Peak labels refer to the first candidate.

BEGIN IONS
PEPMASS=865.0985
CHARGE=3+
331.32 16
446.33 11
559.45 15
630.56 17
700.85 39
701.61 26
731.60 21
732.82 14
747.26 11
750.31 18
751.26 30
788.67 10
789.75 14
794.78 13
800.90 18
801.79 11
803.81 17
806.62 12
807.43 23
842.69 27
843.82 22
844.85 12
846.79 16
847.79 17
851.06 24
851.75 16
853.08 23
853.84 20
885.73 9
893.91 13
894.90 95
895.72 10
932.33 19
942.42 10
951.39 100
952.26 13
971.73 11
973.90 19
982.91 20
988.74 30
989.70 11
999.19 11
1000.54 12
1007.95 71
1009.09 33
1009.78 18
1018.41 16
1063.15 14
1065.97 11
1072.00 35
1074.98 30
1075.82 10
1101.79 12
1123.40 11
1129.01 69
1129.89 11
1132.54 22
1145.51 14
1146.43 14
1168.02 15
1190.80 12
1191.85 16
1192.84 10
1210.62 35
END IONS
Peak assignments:
mz,ion
331.32,y3
446.33,y4
559.45,y5
751.26,y13^2+
851.06,y15^2+
894.90,y16^2+
932.33,b16^2+
951.39,y17^2+
1007.95,y18^2+
1072.00,y19^2+
1129.01,y20^2+
Assignment: SSYNQLLSTVHDFIQETAIDPSK - very high, 99%
Elemental formula: C114H177N29O40 | Theoretical neutral mass: 2592.2708 Da | Matched intensity: 35% | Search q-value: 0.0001 | Protein match: Uncharacterized protein (SELMODRAFT_428388, D8T2M9) | Neutral mass: 2592.274 Da | Order not shown by the fragments: S1-Y3, T9-V10, H11-E16, T17-A18, P21-K23

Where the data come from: This one is from Selaginella moellendorffii. Conditions of this sample: run type: fraction series; material: green tissue; extract: native protein extract, size exclusion chromatography; fraction: SEC fraction 20. Proteins were digested with trypsin. Spectra were acquired on Orbitrap Fusion Lumos. The fragment scans are low resolution (about ±0.5 m/z).